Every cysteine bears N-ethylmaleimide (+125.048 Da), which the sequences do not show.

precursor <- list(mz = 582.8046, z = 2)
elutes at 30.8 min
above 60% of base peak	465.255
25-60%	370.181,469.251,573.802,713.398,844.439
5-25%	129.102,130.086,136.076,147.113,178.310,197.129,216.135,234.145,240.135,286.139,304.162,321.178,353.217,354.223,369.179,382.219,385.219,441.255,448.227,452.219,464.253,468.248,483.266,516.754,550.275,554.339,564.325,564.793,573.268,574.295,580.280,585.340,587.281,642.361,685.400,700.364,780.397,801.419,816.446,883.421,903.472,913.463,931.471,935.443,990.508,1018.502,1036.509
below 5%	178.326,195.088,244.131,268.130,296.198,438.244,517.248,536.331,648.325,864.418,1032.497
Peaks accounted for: 147.11 [y1 +K], 234.15 [y2 +S], 321.18 [y3 +S], 452.22 [y4 +M], 580.28 [y6 +GA], 780.40 [y8 +SL], 385.22 [b3 +RID], 585.34 [b5 +SL], 642.36 [b6 +G], 713.40 [b7 +A], 844.44 [b8 +M], 931.47 [b9 +S], 1018.50 [b10 +S], 129.10 [y1-H2O], 130.09 [y1-NH3], 216.14 [y2-H2O], 913.46 [b9-H2O], 685.40 [a7], 816.45 [a8], 903.47 [a9], 990.51 [a10], 573.80 [p-H2O 2+], 574.30 [p-NH3 2+]
Sequence: RIDSLGAMSSK - 99%
PTMs: none; Formula: C47H85N15O17S; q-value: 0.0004

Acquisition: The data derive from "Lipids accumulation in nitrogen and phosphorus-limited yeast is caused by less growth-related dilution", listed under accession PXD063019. Species in the dataset: Yarrowia lipolytica and Rhodotorula toruloides. Sample details: strain: IFO0880; material: cells; method: label-free data-dependent acquisition, Orbitrap Fusion Lumos. The digest was prepared with trypsin. Fragmented by HCD.